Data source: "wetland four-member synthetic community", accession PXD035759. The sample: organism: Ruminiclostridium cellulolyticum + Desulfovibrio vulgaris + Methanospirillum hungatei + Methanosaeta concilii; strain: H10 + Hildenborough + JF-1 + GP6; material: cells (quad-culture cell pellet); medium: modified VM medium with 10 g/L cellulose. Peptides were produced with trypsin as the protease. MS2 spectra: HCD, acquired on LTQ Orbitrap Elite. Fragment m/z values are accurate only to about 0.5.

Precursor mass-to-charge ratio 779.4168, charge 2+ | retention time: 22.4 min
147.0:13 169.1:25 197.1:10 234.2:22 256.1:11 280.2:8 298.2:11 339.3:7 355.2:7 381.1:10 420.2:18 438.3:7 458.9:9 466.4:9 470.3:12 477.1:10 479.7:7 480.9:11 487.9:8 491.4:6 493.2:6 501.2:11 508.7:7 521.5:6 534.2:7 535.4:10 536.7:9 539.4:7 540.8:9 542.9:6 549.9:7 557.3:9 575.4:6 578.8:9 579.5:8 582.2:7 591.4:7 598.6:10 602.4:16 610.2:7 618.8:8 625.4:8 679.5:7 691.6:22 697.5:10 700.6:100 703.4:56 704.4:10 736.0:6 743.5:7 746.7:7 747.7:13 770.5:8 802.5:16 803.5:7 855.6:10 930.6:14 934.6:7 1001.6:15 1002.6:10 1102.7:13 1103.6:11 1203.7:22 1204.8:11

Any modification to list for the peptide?
No, there is none to report.

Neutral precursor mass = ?
The value is 1556.819 Da, the product of (m/z − 1.00728) and 2.

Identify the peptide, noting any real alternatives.
SAPVTTAKVPADWSK [99%]

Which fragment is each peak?
147.0 -> y1; 234.2 -> y2; 256.1 -> b3; 355.2 -> b4; 420.2 -> y3; 438.3 -> b5-H2O; 535.4 -> y4; 539.4 -> b6-H2O; 542.9 -> y10-H2O 2+; 557.3 -> b6; 602.4 -> y11 2+; 610.2 -> b7-H2O; 691.6 -> y13-H2O 2+; 700.6 -> y13 2+; 703.4 -> y6; 704.4 -> y6 iso1; 736.0 -> y14 2+; 770.5 -> precursor-H2O 2+; 802.5 -> y7; 803.5 -> y7 iso1; 855.6 -> b9; 930.6 -> y8; 934.6 -> b10-H2O; 1001.6 -> y9; 1002.6 -> y9 iso1; 1102.7 -> y10; 1103.6 -> y10 iso1; 1203.7 -> y11; 1204.8 -> y11 iso1

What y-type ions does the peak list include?
y1, y2, y3, y4, y6, y7, y8, y9, y10, y11, y13 and y14.

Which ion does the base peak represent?
m/z 700.6 is identified as y13 2+, representing the last 13 residues (PVTTAKVPADWSK), charge 2+.

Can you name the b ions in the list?
b3, b4, b6 and b9.